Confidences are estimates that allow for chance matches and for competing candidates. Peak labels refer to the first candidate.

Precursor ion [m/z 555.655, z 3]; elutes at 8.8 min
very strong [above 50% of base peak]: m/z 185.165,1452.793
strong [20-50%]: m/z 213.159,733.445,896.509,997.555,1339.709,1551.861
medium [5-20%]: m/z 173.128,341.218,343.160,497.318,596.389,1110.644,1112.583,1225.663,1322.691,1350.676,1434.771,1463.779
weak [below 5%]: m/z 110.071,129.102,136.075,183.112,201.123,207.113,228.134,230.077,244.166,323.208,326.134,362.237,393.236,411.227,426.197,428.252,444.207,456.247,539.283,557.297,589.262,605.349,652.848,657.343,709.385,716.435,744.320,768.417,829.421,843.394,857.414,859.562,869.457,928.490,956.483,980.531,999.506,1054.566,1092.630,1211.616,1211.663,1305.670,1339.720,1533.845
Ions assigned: immonium H at 110.071; y1-H2O at 129.102; immonium Y at 136.075; a2 at 185.165; b2 at 213.159; internal IN at 228.134; internal ND at 230.077; y2 at 244.166; y3-H2O at 323.208; y3 at 341.218; internal IND at 343.160; internal HVR at 393.236; internal NDLT at 444.207; internal INDL at 456.247; y4 at 497.318; y5 at 596.389; y6 at 733.445; y7 at 896.509; y8-NH3 at 980.531; y8 at 997.555; y9-H2O at 1092.630; y9 at 1110.644; y10 at 1225.663; y11-NH3 at 1322.691; y11 at 1339.709; y12-H2O at 1434.771; y12 at 1452.793; y13-H2O at 1533.845; y13 at 1551.861
Call: LVINDLTYHVRPPK [very high]
Modifications: none | Molecular formula: C77H125N21O20 | Calculated mass: 1663.9410 Da | Intensity explained: 85% | Bond coverage: 12 of 13 | Order not fixed by the main ion series: P13-K14

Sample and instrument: The sample: material: cells. enzyme=trypsin. MS used: Orbitrap Fusion Lumos.